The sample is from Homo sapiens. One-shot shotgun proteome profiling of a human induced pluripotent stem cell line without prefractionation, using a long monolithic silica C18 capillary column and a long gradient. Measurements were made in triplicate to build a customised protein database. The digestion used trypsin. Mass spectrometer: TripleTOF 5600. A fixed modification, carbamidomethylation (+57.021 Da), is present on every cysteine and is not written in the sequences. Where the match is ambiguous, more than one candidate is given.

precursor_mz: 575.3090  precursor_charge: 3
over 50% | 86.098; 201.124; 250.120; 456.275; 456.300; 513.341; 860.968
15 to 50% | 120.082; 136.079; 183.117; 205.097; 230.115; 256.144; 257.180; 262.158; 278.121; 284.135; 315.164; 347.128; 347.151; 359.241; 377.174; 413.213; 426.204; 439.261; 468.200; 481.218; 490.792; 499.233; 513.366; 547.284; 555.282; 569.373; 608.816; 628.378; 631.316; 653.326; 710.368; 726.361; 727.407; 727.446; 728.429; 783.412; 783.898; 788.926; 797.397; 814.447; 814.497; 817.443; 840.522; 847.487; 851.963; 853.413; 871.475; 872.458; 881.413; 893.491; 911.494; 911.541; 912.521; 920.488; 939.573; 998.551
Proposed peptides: {"ISNPWQSPSGTLPALR": "very likely, 90%"}
Modified residues: none; Calculated mass: 1722.9053 Da; Precursor error: -0.1 ppm; Intensity explained: 30%; Measured neutral mass: 1722.905 Da
Identified fragments: [(359.241, "y3"), (456.300, "y4"), (569.373, "y5"), (727.446, "y7"), (911.541, "y9"), (456.275, "y9(2+)"), (998.551, "y10"), (201.124, "b2"), (315.164, "b3"), (726.361, "b6"), (439.261, "y4-NH3"), (797.397, "y15-NH3(2+)"), (499.233, "PWQS internal"), (86.098, "imm L/I")]